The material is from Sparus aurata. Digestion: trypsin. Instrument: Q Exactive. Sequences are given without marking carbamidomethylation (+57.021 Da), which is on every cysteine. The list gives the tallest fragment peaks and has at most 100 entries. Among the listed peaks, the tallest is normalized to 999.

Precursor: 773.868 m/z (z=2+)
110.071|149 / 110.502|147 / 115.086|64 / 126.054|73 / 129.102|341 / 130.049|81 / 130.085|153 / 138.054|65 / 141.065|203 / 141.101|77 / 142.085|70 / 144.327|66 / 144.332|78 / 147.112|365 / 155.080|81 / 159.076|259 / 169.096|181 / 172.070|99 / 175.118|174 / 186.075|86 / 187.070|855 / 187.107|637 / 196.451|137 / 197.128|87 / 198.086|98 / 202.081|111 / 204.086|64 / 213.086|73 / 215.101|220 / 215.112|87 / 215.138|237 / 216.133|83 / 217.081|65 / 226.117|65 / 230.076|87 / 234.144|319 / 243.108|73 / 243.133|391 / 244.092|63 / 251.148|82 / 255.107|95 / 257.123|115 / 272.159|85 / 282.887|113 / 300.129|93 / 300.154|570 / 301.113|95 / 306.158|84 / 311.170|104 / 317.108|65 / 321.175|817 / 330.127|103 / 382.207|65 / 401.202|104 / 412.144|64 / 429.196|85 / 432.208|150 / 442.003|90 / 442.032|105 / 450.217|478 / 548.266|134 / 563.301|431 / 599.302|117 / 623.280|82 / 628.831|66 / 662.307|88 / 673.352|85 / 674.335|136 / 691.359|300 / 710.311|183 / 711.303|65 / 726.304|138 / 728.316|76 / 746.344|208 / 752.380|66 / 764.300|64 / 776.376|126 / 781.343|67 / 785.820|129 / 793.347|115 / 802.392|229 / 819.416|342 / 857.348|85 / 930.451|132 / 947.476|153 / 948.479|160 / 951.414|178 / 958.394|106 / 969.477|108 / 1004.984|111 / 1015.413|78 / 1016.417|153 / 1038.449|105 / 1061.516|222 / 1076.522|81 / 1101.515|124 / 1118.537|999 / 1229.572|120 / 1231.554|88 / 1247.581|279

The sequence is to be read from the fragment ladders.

The precursor, m/z 773.868 with charge state 2+, has neutral mass 1545.721 Da.

y ladder, read from the C-terminal end, beginning with water plus a proton (19.018):
y1 147.112: +128.094 = K
y2 234.144: +87.032 = S
y3 321.175: +87.031 = S
y4 450.217: +129.042 = E
y5 563.301: +113.084 = L/I
y6 691.359: +128.058 = Q
y7 819.416: +128.057 = Q
y8 947.476: +128.060 = Q
y9 1061.516: +114.040 = N
y10 1118.537: +57.021 = G
y11 1247.581: +129.044 = E
The gap from the last y ion to the whole peptide (MH+) is 299.15, which corresponds to a gap, perhaps L/I + W

b series read N-terminus first; origin at a proton (1.007):
b? 187.070: +186.063 = a gap, perhaps W, or A + D, or E + G
b? 300.154: +113.084 = L/I
b? 429.196: +129.042 = E
b? 728.316: +299.120 = a gap (residues unknown)

These singly charged ions give only part of the sequence: [186.063 Da]LEGNQQQLESSK. I and L are not distinguished.

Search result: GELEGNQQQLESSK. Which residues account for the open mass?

GE weighs 186.064, for the gap of 186.063.
Its calculated mass is 1545.727 Da, and the precursor gives 1545.721.

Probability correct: 0.99
Assignments: [(147.112, "y1 +K"), (234.144, "y2 +S"), (321.175, "y3 +S"), (450.217, "y4 +E"), (563.301, "y5 +L"), (691.359, "y6 +Q"), (819.416, "y7 +Q"), (947.476, "y8 +Q"), (1061.516, "y9 +N"), (1118.537, "y10 +G"), (1247.581, "y11 +E"), (187.070, "b2 +GE"), (300.154, "b3 +L"), (429.196, "b4 +E"), (728.316, "b7 +GNQ"), (129.102, "y1-18"), (130.085, "y1-17"), (216.133, "y2-18"), (432.208, "y4-18"), (673.352, "y6-18"), (674.335, "y6-17"), (802.392, "y7-17"), (930.451, "y8-17"), (1101.515, "y10-17"), (1229.572, "y11-18"), (710.311, "b7-18"), (159.076, "a2"), (272.159, "a3"), (401.202, "a4"), (172.070, "internal GN"), (215.112, "internal NQ-28"), (215.138, "internal EL-28"), (217.081, "internal ES"), (243.108, "internal NQ"), (243.133, "internal EL"), (257.123, "internal QQ"), (300.129, "internal GNQ"), (301.113, "internal EGN"), (948.479, "y8+i")]
Likely co-fragmented peptide: DVDNSGTM[+15.9949]SSTEMR (2+), giving y1 175.118, b2 215.101, y2 306.158, b3 330.127, y5 623.280, y7 857.348, y8 958.394, y9 1015.413